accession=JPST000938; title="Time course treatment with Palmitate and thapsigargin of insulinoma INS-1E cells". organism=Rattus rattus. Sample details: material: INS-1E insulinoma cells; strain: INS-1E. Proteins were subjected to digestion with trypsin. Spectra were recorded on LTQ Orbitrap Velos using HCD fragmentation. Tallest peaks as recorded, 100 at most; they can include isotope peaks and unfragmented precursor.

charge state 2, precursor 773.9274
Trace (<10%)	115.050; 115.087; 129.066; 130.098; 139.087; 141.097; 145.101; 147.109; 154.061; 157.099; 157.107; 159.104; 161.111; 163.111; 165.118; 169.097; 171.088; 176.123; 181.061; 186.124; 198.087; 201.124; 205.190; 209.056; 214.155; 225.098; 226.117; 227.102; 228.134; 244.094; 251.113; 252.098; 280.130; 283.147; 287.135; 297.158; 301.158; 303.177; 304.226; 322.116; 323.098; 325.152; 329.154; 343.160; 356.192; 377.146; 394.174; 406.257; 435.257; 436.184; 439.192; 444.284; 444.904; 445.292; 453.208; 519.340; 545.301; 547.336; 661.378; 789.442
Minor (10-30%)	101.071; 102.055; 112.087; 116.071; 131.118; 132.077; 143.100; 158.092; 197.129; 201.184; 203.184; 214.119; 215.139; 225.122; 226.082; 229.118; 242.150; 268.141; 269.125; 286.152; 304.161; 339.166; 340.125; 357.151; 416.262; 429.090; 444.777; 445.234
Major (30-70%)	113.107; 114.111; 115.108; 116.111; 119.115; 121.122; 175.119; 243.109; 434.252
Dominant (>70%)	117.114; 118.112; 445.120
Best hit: [iTRAQ8plex]-EINQNVEIQR (99%)
PTMs: an iTRAQ 8-plex tag on the N-terminus
Elemental formula: C58[13C]7H111N20[15N]O22
Monoisotopic mass: 1545.8418 Da
Share of listed intensity explained: 53%
Backbone bonds with an ion: 8 of 9
Measured neutral mass: 1545.840 Da
Order taken from the database: N5-V6
Annotated peaks: immonium Q = 101.071 | immonium E = 102.055 | immonium R-NH3 = 112.087 | reporter = 113.107 | reporter = 114.111 | reporter = 115.108 | reporter = 116.111 | reporter = 117.114 | reporter = 118.112 | reporter = 119.115 | reporter = 121.122 | y1-H2O = 157.107 | y1-NH3 = 158.092 | y1 = 175.119 | y1 M+1 = 176.123 | y2-NH3 = 286.152 | y2 = 303.177 | internal NVE-H2O = 325.152 | internal NVE = 343.160 | internal INQ = 356.192 | internal NQN = 357.151 | a1 = 406.257 | y3 = 416.262 | b1 = 434.252 | b1 M+1 = 435.257 | a2 = 519.340 | y4 = 545.301 | b2 = 547.336 | b3 = 661.378 | b4 = 789.442